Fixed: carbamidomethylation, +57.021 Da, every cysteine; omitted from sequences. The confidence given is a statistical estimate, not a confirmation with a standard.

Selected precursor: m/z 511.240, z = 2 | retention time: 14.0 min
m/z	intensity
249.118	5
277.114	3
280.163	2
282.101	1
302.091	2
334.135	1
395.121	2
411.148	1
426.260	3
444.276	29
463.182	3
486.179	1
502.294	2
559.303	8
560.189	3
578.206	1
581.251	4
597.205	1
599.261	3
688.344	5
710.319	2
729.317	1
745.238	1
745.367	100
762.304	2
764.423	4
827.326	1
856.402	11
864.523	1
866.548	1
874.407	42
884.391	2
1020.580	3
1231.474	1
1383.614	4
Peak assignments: 444.28 -> y4, 559.30 -> y5, 280.16 -> y5²⁺, 688.34 -> y6, 745.37 -> y7, 874.41 -> y8, 277.11 -> b2, 334.14 -> b3, 463.18 -> b4, 578.21 -> b5, 762.30 -> b7, 426.26 -> y4-H2O, 856.40 -> y8-H2O, 560.19 -> b5-H2O, 249.12 -> a2
Candidate: FEGEDPSIK
Certainty: near certain
Formula: C45H68N10O17 | Measured neutral mass: 1020.465 Da

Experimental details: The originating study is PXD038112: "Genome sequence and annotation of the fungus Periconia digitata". Sampled organism(s): Periconia digitata. Digestion protease: trypsin. Spectrometer: timsTOF Pro.